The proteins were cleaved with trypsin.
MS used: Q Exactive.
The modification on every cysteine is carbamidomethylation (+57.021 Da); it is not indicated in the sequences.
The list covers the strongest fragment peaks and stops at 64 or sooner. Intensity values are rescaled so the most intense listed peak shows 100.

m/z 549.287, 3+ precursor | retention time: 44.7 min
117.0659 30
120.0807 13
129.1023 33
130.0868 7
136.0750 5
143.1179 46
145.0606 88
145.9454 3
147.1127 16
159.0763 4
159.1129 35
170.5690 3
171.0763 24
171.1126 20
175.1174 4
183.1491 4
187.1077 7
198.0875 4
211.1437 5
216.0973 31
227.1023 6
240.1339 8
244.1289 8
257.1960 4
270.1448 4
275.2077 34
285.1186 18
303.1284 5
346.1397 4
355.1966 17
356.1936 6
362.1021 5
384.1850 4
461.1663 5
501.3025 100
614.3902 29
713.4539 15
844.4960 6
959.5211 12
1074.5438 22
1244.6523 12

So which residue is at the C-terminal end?
Lysine, i.e. K.

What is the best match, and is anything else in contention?
1) SGASVGIDDMVIPEKK (99%)

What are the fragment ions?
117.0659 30 a(2)+
120.0807 13 n/a
129.1023 33 y(1)-H2O+
130.0868 7 y(1)-NH3+
136.0750 5 n/a
143.1179 46 int. GI-CO
145.0606 88 b(2)+
145.9454 3 n/a
147.1127 16 y(1)+
159.0763 4 int. AS
159.1129 35 int. SV-CO
170.5690 3 n/a
171.0763 24 n/a
171.1126 20 int. GI
175.1174 4 n/a
183.1491 4 int. IP-CO
187.1077 7 int. SV
198.0875 4 b(3)-H2O+
211.1437 5 int. IP
216.0973 31 b(3)+
227.1023 6 int. PE
240.1339 8 n/a
244.1289 8 int. SVG
257.1960 4 y(2)-H2O+
270.1448 4 n/a
275.2077 34 y(2)+
285.1186 18 b(4)-H2O+
303.1284 5 b(4)+
346.1397 4 int. DMV
355.1966 17 int. PEK
356.1936 6 n/a
362.1021 5 int. DDM
384.1850 4 b(5)-H2O+
461.1663 5 int. DDMV
501.3025 100 y(4)+
614.3902 29 y(5)+
713.4539 15 y(6)+
844.4960 6 y(7)+
959.5211 12 y(8)+
1074.5438 22 y(9)+
1244.6523 12 y(11)+

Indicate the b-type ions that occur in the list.
b2, b3 and b4.